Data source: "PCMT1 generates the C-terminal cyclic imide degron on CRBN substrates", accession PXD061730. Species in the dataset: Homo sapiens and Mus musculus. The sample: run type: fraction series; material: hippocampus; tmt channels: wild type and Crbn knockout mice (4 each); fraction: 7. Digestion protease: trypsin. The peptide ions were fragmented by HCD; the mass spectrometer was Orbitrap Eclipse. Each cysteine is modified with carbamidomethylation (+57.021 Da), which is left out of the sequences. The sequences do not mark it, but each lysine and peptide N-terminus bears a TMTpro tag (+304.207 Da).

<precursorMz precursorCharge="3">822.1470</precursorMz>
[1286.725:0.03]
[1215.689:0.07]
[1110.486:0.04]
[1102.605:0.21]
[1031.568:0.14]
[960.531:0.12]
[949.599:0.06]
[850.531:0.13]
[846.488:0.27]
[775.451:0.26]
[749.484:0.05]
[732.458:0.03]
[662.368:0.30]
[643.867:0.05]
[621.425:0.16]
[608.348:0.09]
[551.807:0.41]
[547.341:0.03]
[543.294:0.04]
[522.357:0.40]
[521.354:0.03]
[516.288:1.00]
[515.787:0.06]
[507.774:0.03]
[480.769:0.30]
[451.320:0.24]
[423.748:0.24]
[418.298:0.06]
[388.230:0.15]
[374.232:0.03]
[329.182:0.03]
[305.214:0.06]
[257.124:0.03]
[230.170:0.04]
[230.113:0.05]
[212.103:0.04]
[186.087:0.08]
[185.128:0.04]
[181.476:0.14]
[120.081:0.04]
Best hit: LEDIANAALAASAVTQVAK
Chance of being right: 0.99
Modified residues: only the fixed ones
Explained intensity: 52%
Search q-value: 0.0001
Observed mass: 2463.419 Da
Order not fixed by the main ion series: A11-A13
Interpreted peaks: 451.320 [y1]; 522.357 [y2]; 621.425 [y3]; 749.484 [y4]; 850.531 [y5]; 949.599 [y6]; 418.298 [b1]; 547.341 [b2]; 662.368 [b3]; 775.451 [b4]; 846.488 [b5]; 960.531 [b6]; 1031.568 [b7]; 1102.605 [b8]; 1215.689 [b9]; 1286.725 [b10]; 732.458 [y4-NH3]; 185.128 [int(IA)]; 186.087 [int(AN)]; 212.103 [int(TQ-H2O)]; 230.113 [int(TQ)]; 257.124 [int(ANA)]; 329.182 [int(VTQ)]; 305.214 [cleaved tag]